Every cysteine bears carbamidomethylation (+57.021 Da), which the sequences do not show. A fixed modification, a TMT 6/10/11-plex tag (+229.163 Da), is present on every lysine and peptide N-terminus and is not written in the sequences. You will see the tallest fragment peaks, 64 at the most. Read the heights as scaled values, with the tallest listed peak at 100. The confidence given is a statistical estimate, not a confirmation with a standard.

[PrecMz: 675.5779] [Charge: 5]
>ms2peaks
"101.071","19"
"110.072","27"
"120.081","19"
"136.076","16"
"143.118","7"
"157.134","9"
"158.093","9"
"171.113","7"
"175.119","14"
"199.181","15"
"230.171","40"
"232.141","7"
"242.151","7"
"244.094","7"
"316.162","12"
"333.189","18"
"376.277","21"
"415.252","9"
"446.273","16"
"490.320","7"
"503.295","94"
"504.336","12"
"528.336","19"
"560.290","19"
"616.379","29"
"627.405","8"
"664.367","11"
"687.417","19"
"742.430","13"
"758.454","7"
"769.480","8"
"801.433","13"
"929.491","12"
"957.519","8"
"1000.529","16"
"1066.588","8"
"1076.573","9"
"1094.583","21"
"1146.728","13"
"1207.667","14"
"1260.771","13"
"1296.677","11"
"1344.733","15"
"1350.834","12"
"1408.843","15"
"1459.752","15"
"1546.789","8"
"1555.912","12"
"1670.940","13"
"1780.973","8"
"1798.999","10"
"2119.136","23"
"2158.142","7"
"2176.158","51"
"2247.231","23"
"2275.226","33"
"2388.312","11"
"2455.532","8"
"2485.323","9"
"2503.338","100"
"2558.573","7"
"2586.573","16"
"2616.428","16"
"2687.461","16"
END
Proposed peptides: {"ANIVDQSHLHDSSQKGVIDLAALGITGR": "high, 99%"}
Molecular formula: C140[13C]8H247N41[15N]2O46 | Theoretical neutral mass: 3372.8519 Da | Precursor mass error: +0.3 ppm | Cleavages seen: 23 of 27 | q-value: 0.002 | Residues whose order the peaks leave open: A1-N2, Q6-S7, S13-K15
Explained peaks: 101.071 -> imm Q, 110.072 -> imm H, 143.118 -> internal-LG-CO, 158.093 -> y1-NH3, 171.113 -> internal-LG, 175.119 -> y1, 230.171 -> tag ion, 232.141 -> y2, 242.151 -> internal-ALG, 244.094 -> internal-DQ, 316.162 -> y3-NH3, 333.189 -> y3, 415.252 -> b2, 446.273 -> y4, 503.295 -> y5, 528.336 -> b3, 616.379 -> y6, 627.405 -> b4, 687.417 -> y7, 742.430 -> b5, 758.454 -> y8, 957.519 -> b7, 1066.588 -> a8, 1076.573 -> b8-H2O, 1094.583 -> b8, 1207.667 -> b9, 1344.733 -> b10, 1459.752 -> b11, 1546.789 -> b12, 2119.136 -> b15, 2158.142 -> b16-H2O, 2176.158 -> b16, 2247.231 -> a17, 2275.226 -> b17, 2388.312 -> b18, 2485.323 -> b19-H2O, 2503.338 -> b19, 2616.428 -> b20, 2687.461 -> b21

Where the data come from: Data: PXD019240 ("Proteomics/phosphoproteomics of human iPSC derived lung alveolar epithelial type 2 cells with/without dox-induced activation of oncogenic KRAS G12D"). The material is from Homo sapiens. Conditions of this sample: strain: iPSC line with NKX2-1 GFP and SFTPC tdTomato reporters; material: iPSC-derived alveolar epithelial type 2 cells; genotype: doxycycline-inducible KRAS G12D in AAVS1; extract: whole proteome; tmt mix: doxycycline vs vehicle. Protein cleavage by trypsin. Analysis was carried out on Q Exactive HF-X. Charge deconvolution was applied to those fragments whose charge was readable.